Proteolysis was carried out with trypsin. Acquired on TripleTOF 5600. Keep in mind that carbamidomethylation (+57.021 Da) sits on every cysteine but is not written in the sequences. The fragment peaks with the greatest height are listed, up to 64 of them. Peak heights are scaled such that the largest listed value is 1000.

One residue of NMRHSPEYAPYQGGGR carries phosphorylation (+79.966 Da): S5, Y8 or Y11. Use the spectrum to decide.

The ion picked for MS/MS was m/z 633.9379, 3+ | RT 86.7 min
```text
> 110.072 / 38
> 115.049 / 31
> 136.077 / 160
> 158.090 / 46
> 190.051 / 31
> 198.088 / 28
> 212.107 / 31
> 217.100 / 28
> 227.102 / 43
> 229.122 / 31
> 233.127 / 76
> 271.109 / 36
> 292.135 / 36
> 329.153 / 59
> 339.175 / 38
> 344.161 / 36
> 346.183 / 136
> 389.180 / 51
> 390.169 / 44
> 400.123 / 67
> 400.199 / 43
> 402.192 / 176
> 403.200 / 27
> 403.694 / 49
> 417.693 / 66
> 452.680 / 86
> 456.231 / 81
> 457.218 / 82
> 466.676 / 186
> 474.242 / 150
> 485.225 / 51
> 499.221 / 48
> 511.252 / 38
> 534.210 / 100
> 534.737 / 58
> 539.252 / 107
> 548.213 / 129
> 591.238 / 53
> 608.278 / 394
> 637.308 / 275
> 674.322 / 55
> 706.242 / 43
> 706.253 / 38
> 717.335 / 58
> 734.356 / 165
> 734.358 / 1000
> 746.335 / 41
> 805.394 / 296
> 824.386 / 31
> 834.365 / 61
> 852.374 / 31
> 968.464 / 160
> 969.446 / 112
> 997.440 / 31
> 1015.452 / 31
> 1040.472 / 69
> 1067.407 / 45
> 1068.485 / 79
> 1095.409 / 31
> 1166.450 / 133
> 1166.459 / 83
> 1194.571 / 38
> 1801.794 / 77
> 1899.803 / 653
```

Checked against b7 2+ at 466.676, b5 at 706.253 and y9 at 968.464: S5 fits, no fit for Y8. Putting the modification on S5 matches y6 at 637.308, y7 at 734.358 and y8 at 805.394; putting it on Y11 does not. The site is S5: NMRHS[+79.9663]PEYAPYQGGGR.

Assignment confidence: high, 99%
Assigned peaks:
ion	m/z
immonium H	110.07
GG internal	115.05
immonium Y	136.08
y1-NH3	158.09
PE internal	227.10
y4-NH3	329.15
y4	346.18
PYQ internal	389.18
PEY internal	390.17
b3	402.19
y8 2+	403.20
b7-H3PO4 2+	417.69
y5-NH3	457.22
b7 2+	466.68
y5	474.24
b8-H3PO4 2+	499.22
b9-H3PO4 2+	534.74
b4	539.25
b8 2+	548.21
b5-H3PO4	608.28
y6	637.31
b5	706.25
y7-NH3	717.34
y7	734.36
y8	805.39
b7-H3PO4	834.37
y9	968.46
b8-H3PO4	997.44
a8	1067.41
b8	1095.41
b9	1166.45
precursor	1899.80